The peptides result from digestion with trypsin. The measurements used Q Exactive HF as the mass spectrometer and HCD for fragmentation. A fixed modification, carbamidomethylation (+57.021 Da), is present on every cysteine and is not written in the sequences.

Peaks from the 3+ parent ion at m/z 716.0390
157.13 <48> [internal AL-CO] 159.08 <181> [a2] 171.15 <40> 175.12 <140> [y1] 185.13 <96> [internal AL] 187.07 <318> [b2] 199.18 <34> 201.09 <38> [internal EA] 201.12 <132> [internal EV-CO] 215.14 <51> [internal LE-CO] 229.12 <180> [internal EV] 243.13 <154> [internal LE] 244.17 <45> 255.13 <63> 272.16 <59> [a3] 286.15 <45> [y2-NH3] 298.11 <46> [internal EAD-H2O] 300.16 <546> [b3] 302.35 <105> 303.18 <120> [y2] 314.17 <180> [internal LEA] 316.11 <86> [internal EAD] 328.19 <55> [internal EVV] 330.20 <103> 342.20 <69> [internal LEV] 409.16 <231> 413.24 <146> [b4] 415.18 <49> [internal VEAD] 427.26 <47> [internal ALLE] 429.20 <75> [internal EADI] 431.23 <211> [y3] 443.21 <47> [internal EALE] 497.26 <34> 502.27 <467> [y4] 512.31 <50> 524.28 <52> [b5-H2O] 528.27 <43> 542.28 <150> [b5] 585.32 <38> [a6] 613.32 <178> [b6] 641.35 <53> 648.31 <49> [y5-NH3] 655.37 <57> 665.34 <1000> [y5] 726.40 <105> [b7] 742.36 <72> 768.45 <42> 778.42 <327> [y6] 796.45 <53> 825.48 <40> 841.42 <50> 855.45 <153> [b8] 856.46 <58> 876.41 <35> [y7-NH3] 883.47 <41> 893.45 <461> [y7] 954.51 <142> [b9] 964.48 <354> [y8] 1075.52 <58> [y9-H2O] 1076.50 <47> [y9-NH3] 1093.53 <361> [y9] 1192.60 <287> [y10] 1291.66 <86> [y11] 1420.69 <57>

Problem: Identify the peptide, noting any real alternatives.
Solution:
* DALLEALEVVEADIYAQQR, 0.99

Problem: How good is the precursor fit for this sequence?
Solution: Theory gives m/z 716.0391; the error is then -0.1 ppm.

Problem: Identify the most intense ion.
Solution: m/z 665.34 = y5; the last 5 residues (YAQQR), charge 1+.